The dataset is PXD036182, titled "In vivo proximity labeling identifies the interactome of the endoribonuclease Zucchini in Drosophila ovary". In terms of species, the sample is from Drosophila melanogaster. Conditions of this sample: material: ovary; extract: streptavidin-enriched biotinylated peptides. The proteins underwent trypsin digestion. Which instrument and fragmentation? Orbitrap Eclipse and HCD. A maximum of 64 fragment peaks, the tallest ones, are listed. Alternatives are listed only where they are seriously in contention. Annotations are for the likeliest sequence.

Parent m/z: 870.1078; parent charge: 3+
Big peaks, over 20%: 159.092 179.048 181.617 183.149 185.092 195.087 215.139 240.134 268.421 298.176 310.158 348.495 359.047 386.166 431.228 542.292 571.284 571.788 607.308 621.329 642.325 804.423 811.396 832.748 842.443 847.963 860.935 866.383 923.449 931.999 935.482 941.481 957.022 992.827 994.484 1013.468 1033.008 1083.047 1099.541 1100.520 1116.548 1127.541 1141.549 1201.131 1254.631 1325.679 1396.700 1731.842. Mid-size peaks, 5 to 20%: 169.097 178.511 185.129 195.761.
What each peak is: 183.149 -> a2+; 298.176 -> b3+; 431.228 -> int PSFV; 571.284 -> b9++; 571.788 -> b9++ M+1; 642.325 -> b11++; 923.449 -> y7+; 994.484 -> y8+; 1033.008 -> y17++; 1141.549 -> b9+; 1254.631 -> y10+; 1325.679 -> y11+; 1396.700 -> y12+
Top candidate: IPSFVGADK[+226.0776]AAALFANEEEFKK (confidence 35%)
Measured neutral mass: 2607.302 Da